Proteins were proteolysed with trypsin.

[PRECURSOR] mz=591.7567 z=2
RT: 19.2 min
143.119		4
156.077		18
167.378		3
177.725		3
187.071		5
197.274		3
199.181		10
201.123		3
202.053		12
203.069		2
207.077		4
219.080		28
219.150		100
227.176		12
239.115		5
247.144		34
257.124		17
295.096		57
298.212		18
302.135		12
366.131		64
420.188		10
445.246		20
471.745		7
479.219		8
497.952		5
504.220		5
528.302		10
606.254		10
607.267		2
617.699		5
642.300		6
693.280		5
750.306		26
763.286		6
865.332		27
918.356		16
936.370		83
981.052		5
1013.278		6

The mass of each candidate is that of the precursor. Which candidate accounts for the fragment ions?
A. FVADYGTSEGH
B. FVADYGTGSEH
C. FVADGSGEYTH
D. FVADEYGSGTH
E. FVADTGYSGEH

FVADGSGEYTH, listed as C.

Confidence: almost certain, 99%
Labelled peaks: 219.150 a2 | 936.370 y9 | 247.144 b2 | 865.332 y8 | 750.306 y7 | 156.077 y1 | 257.124 y2 | 918.356 y9-H2O | 420.188 y3 | 606.254 y5 | 693.280 y6 | 187.071 internal AD | 239.115 y2-H2O